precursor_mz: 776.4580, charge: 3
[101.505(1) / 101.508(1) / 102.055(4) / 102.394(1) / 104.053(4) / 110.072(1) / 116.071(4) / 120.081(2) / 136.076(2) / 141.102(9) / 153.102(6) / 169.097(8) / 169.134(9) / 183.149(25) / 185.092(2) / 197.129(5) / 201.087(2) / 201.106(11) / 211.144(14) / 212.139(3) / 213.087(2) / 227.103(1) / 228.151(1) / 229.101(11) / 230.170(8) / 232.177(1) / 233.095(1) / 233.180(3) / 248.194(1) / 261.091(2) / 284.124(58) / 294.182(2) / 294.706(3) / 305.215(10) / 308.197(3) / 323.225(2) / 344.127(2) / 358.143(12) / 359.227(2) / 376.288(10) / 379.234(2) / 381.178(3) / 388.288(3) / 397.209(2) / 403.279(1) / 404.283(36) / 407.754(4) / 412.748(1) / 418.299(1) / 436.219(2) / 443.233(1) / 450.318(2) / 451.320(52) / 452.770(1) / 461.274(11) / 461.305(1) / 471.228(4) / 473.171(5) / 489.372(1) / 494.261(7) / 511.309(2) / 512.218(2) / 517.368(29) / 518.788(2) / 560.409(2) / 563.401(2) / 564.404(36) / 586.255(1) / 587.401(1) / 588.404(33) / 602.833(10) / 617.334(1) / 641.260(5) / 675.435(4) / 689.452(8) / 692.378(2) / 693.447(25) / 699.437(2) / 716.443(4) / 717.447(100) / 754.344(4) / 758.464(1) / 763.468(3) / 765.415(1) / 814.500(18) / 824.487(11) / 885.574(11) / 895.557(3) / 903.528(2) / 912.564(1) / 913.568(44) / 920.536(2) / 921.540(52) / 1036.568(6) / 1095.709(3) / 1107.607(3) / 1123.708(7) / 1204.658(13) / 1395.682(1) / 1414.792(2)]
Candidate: (tmtpro)-VLAEPVPLPADPMELK(tmtpro)
ID confidence: very high
PTMs: a TMTpro tag on the N-terminus and a TMTpro tag on K16 | Formula: C95[13C]14H181N19[15N]4O29S | Precursor error: +2.3 ppm | Share of listed intensity explained: 90% | Protein: Surfeit locus protein 1 (SURF1, Q15526) | Position in protein: 98-113 | Protein's organism: Homo sapiens | Residues the ladder does not order: P7-L8
Peak annotations: 102.055 [E immonium] | 104.053 [M immonium] | 141.102 [internal PA-CO] | 169.097 [internal PA] | 169.134 [internal PV-CO] | 183.149 [internal PL-CO] | 185.092 [internal DP-CO] | 197.129 [internal PV] | 201.087 [internal AE] | 201.106 [internal PM-CO] | 211.144 [internal PL] | 213.087 [internal DP] | 227.103 [internal EP] | 229.101 [internal PM] | 233.095 [internal ME-CO] | 261.091 [internal ME] | 284.124 [internal PAD] | 294.182 [internal PVP] | 305.215 [tag ion] | 308.197 [internal PLP] | 344.127 [internal DPM] | 358.143 [internal PME] | 376.288 [a1+] | 379.234 [internal PLPA] | 381.178 [internal PADP] | 397.209 [internal AEPV] | 404.283 [b1+] | 412.748 [y4++] | 451.320 [y1+] | 461.274 [y5++] | 471.228 [internal PMEL] | 473.171 [internal DPME] | 489.372 [a2+] | 494.261 [internal PLPAD] | 512.218 [internal PADPM] | 517.368 [b2+] | 518.788 [y6++] | 560.409 [a3+] | 564.404 [y2+] | 588.404 [b3+] | 602.833 [y8++] | 641.260 [internal PADPME] | 675.435 [y3-H2O+] | 689.452 [a4+] | 693.447 [y3+] | 699.437 [b4-H2O+] | 717.447 [b4+] | 814.500 [b5+] | 824.487 [y4+] | 885.574 [a6+] | 895.557 [b6-H2O+] | 903.528 [y5-H2O+] | 913.568 [b6+] | 921.540 [y5+] | 1036.568 [y6+] | 1095.709 [a8+] | 1107.607 [y7+] | 1123.708 [b8+] | 1204.658 [y8+] | 1414.792 [y10+]

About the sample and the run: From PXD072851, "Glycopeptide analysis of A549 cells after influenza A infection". Enzymatic digestion was performed using trypsin. For these spectra the fragmentation method was HCD.